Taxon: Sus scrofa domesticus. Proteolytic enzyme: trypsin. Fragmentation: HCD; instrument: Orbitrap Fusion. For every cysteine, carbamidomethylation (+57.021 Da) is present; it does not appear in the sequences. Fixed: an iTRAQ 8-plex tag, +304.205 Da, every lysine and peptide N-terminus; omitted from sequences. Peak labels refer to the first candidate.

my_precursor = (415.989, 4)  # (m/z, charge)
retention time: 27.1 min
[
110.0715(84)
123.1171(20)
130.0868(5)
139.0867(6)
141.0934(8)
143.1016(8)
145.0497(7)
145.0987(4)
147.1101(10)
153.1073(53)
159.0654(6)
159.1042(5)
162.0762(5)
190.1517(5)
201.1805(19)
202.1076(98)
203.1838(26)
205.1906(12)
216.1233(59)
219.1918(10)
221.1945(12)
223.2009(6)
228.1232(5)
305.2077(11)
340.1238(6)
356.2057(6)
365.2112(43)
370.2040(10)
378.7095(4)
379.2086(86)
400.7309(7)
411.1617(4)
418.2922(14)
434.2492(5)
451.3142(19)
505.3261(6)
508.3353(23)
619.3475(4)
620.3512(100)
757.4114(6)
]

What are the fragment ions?
110.07 [immonium H] | 305.21 [intact tag] | 340.12 [SDH internal] | 370.20 [b4-18(2+)] | 379.21 [b4(2+)] | 411.16 [SDHA internal] | 418.29 [b1] | 451.31 [y1] | 505.33 [b2] | 508.34 [y2] | 620.35 [b3] | 757.41 [b4]

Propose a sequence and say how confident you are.
- LSDHAVEPGK - almost certain

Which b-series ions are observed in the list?
b1, b2, b3 and b4.

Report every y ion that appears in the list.
y1 and y2.